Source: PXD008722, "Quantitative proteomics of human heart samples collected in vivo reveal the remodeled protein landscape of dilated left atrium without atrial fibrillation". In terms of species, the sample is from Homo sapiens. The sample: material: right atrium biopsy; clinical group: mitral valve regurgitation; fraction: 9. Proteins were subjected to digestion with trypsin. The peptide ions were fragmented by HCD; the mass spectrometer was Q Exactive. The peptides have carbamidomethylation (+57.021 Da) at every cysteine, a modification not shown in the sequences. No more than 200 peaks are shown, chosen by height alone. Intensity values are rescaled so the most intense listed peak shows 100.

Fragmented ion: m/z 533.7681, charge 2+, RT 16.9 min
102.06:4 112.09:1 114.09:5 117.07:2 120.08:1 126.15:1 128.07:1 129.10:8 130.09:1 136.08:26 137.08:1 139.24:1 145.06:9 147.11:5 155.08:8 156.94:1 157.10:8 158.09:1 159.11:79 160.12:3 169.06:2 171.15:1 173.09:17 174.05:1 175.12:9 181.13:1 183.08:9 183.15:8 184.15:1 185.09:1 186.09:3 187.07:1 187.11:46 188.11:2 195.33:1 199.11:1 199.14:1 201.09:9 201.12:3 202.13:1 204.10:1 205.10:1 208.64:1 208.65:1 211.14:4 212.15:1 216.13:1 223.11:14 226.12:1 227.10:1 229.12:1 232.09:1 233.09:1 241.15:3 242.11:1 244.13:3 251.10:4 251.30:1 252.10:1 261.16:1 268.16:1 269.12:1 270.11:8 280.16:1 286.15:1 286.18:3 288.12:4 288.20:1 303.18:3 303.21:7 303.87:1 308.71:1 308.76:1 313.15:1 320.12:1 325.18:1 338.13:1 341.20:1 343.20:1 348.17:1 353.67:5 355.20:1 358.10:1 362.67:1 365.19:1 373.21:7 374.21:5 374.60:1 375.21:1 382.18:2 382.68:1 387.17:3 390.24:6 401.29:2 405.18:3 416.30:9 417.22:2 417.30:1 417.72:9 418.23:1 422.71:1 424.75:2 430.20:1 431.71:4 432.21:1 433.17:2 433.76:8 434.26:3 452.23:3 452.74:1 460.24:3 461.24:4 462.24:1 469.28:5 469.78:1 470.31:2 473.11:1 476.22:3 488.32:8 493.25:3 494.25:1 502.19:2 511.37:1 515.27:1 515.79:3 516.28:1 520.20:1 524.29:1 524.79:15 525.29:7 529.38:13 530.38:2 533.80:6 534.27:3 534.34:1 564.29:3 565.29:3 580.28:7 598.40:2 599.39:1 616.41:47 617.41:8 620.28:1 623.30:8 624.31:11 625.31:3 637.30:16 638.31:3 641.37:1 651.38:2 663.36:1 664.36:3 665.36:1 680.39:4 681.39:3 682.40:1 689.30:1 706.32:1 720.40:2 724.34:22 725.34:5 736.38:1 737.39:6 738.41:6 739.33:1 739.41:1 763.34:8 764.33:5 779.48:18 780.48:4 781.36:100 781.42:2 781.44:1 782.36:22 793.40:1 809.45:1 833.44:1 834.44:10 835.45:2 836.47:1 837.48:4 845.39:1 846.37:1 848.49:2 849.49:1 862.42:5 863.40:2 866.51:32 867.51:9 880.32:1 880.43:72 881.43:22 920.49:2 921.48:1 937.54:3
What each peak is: immonium R-NH3 (112.09), internal GS-CO (117.07), internal VG-CO (129.10), internal GS (145.06), internal VG (157.10), y1-NH3 (158.09), a2 (159.11), a2 M+1 (160.12), internal VV-CO (171.15), y1 (175.12), b2 (187.11), b2 M+1 (188.11), internal VV (199.14), internal VGS-H2O (226.12), internal SGS (232.09), internal VGS (244.13), b3-H2O (268.16), y2-NH3 (286.15), b3 (286.18), y2 (303.18), b4-H2O (325.18), b4 (343.20), y6-H2O 2+ (353.67), y6 2+ (362.67), y7-H2O 2+ (382.18), y7-H2O 2+ M+1 (382.68), y8-H2O 2+ (431.71), y8-H2O 2+ M+1 (432.21), y3-NH3 (476.22), y3 (493.25), y3 M+1 (494.25), y4 (580.28), y5-NH3 (620.28), y5 (637.30), y5 M+1 (638.31), y6 (724.34), y6 M+1 (725.34), y7-H2O (763.34), y7-NH3 (764.33), y7 (781.36), y7 M+1 (782.36), y8-H2O (862.42), y8-NH3 (863.40), y8 (880.43), y8 M+1 (881.43)
Hits: {"SVVGSGSW[Trp->Kynurenin]QR": "high, 90%"}
Modified residues: oxidation to kynurenine on W8; Molecular formula: C44H71N15O16; Protein match: Myomesin-2 (MYOM2, P54296); Species: Homo sapiens; Precursor neutral mass: 1065.522 Da